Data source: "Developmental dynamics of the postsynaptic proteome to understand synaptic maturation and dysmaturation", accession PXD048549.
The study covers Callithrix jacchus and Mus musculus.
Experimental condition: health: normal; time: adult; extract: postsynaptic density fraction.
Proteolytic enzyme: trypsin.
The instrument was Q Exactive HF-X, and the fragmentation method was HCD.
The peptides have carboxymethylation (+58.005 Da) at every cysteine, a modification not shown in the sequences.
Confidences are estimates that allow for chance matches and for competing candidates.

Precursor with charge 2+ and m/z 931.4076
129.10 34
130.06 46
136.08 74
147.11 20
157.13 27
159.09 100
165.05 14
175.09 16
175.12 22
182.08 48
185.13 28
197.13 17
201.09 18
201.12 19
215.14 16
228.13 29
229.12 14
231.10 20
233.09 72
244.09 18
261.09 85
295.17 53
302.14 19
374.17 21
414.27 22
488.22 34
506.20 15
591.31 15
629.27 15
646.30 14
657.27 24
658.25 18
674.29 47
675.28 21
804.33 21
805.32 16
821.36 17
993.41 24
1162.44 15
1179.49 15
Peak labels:
m/z 182.08: y1 +Y
m/z 295.17: y2 +L
m/z 261.09: b2 +CV
m/z 374.17: b3 +L
m/z 488.22: b4 +N
m/z 674.29: b5 +W
m/z 821.36: b6 +F
m/z 993.41: b8 +GD
m/z 1179.49: b9 +W
m/z 657.27: b5-NH3
m/z 804.33: b6-NH3
m/z 233.09: a2
m/z 646.30: a5
m/z 157.13: internal AL-CO
m/z 185.13: internal AL
m/z 201.09: internal EA
m/z 228.13: internal LN
m/z 231.10: internal TE
m/z 302.14: internal TEA
m/z 506.20: internal WFGD
m/z 136.08: immonium Y
m/z 159.09: immonium W
Rank 1: CVLNWFGDWSTEALY - high
Share of listed intensity explained: 69%
Cleavages seen: 9 of 14
Cleavage: one end was not made by the enzyme